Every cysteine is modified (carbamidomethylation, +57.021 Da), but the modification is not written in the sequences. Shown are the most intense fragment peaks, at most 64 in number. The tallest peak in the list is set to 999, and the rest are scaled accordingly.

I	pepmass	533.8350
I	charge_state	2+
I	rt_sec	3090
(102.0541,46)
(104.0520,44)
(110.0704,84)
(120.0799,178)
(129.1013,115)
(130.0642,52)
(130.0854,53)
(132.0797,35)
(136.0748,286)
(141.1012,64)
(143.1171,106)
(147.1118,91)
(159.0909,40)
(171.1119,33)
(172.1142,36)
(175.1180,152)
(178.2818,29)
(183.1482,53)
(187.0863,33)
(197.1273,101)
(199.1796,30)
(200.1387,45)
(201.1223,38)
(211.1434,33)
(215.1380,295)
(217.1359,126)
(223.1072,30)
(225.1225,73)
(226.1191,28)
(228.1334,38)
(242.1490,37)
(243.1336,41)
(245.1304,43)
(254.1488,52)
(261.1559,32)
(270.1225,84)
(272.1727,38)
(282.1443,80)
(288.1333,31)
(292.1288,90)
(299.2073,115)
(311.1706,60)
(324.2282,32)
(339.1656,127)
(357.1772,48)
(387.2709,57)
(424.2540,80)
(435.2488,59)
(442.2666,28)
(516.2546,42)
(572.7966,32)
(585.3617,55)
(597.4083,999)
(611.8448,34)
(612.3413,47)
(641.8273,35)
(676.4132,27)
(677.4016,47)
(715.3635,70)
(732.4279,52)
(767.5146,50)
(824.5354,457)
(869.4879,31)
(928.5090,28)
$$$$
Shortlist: {"ELGGIPILVR": 0.99}
Molecular formula: C49H87N13O13 | Monoisotopic mass: 1065.6546 Da | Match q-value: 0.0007 | Residues whose order the peaks leave open: E1-L2, P6-I7, L8-V9
Fragment ions:
* 175.1180 = y1
* 387.2709 = y3
* 597.4083 = y5
* 299.2073 = y5^2+
* 767.5146 = y7
* 824.5354 = y8
* 243.1336 = b2
* 357.1772 = b4
* 225.1225 = b2-H2O
* 282.1443 = b3-H2O
* 339.1656 = b4-H2O
* 102.0541 = a1
* 215.1380 = a2
* 143.1171 = int(LG-CO)
* 171.1119 = int(LG)
* 183.1482 = int(IP-CO)
* 211.1434 = int(IP)
* 228.1334 = int(LGG)
* 324.2282 = int(IPI)

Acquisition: Recorded for this sample: organism: Dichocoenia stokesii; material: coral nubbin (tissue with skeleton). The digestion used trypsin. Spectra were acquired on Orbitrap Fusion Lumos.